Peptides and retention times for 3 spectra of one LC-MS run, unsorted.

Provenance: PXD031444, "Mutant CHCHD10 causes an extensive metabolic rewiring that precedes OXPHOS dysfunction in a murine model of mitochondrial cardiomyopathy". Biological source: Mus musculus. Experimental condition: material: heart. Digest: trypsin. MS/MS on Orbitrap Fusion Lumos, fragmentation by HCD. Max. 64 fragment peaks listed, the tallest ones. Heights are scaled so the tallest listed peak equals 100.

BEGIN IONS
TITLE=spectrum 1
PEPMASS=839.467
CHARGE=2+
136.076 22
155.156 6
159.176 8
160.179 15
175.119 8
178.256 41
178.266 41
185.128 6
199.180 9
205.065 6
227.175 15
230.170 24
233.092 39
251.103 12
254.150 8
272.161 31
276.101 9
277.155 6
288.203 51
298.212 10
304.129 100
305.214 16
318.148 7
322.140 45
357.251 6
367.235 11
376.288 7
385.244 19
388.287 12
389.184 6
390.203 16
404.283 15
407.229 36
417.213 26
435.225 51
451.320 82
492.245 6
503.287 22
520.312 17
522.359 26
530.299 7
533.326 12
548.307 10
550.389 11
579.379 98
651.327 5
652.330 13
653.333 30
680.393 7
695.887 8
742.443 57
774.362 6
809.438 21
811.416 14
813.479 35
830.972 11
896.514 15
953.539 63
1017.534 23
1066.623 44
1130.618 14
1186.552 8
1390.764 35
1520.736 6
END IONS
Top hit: YSALIIGM[Oxidation]AYGAK[TMTpro]
Posterior probability: 99%
Marked peaks: [(136.08, "immonium Y"), (185.13, "int AL"), (199.18, "int LI-CO"), (205.07, "int GM[Oxidation]"), (227.18, "int LI"), (233.09, "b(2)-H2O"), (251.10, "b(2)"), (254.15, "int SAL-H2O"), (272.16, "int SAL"), (276.10, "int GM[Oxidation]A"), (298.21, "int ALI"), (304.13, "b(3)-H2O"), (305.21, "cleaved tag"), (318.15, "int IGM[Oxidation]"), (322.14, "b(3)"), (385.24, "int SALI"), (389.18, "int IGM[Oxidation]A"), (407.23, "a(4)"), (417.21, "b(4)-H2O"), (435.23, "b(4)"), (451.32, "y(1)"), (520.31, "a(5)"), (522.36, "y(2)"), (530.30, "b(5)-H2O"), (548.31, "b(5)"), (579.38, "y(3)"), (742.44, "y(4)"), (813.48, "y(5)"), (896.51, "y(6)-CH4SO"), (953.54, "y(7)-CH4SO"), (1017.53, "y(7)"), (1066.62, "y(8)-CH4SO"), (1130.62, "y(8)")]
tR = 60.9 min

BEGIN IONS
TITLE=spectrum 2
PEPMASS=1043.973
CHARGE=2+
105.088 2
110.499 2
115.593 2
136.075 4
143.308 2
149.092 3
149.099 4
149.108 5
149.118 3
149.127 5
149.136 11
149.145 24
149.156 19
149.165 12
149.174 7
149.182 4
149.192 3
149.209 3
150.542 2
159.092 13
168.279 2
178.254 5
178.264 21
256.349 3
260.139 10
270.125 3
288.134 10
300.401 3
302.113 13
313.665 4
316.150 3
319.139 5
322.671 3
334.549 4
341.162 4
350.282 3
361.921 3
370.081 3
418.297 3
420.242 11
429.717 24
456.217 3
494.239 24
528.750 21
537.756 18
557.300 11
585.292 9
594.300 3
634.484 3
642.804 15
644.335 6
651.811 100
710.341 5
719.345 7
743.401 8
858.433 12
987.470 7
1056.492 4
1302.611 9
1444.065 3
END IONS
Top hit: [TMTpro]-DHSVDESLDYMATWN
Posterior probability: 99%
Marked peaks: [(136.08, "immonium Y"), (159.09, "immonium W"), (260.14, "int TW-CO"), (270.13, "int TW-H2O"), (288.13, "int TW"), (302.11, "y(2)-NH3"), (316.15, "int SLD"), (319.14, "y(2)"), (420.24, "b(1)"), (528.75, "b(7)-H2O 2+"), (537.76, "b(7) 2+"), (557.30, "b(2)"), (585.29, "b(8)-H2O 2+"), (594.30, "b(8) 2+"), (642.80, "b(9)-H2O 2+"), (644.34, "b(3)"), (651.81, "b(9) 2+"), (743.40, "b(4)"), (858.43, "b(5)"), (987.47, "b(6)"), (1056.49, "b(7)-H2O"), (1302.61, "b(9)")]
tR = 70.0 min

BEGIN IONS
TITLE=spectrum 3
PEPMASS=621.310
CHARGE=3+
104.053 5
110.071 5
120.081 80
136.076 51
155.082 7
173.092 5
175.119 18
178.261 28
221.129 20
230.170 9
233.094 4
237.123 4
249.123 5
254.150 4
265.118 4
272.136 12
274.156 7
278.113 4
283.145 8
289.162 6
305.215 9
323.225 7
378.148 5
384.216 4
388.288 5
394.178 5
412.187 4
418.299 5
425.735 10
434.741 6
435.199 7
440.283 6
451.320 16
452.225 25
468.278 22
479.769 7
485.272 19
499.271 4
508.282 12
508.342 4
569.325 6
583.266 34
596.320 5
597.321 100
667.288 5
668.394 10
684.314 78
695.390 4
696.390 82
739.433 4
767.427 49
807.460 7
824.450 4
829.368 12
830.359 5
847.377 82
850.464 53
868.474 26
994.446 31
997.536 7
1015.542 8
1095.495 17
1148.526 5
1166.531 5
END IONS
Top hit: [TMTpro]-YEVATFYTMYNR
Posterior probability: 99%
Marked peaks: [(104.05, "immonium M"), (120.08, "immonium F"), (136.08, "immonium Y"), (155.08, "int AT-H2O"), (173.09, "int AT"), (175.12, "y(1)"), (221.13, "int TF-CO"), (233.09, "int TM"), (237.12, "int YT-CO"), (249.12, "int TF"), (265.12, "int YT"), (272.14, "y(2)-NH3"), (278.11, "int YN"), (289.16, "y(2)"), (305.22, "cleaved tag"), (394.18, "int TFY-H2O"), (412.19, "int TFY"), (435.20, "y(3)-NH3"), (440.28, "a(1)"), (452.23, "y(3)"), (468.28, "b(1)"), (569.33, "a(2)"), (583.27, "y(4)"), (597.32, "b(2)"), (667.29, "y(5)-NH3"), (668.39, "a(3)"), (684.31, "y(5)"), (696.39, "b(3)"), (739.43, "a(4)"), (767.43, "b(4)"), (829.37, "y(6)-H2O"), (847.38, "y(6)"), (850.46, "b(5)-H2O"), (868.47, "b(5)"), (994.45, "y(7)"), (997.54, "b(6)-H2O"), (1015.54, "b(6)"), (1095.50, "y(8)"), (1148.53, "y(9)-H2O"), (1166.53, "y(9)")]
tR = 73.5 min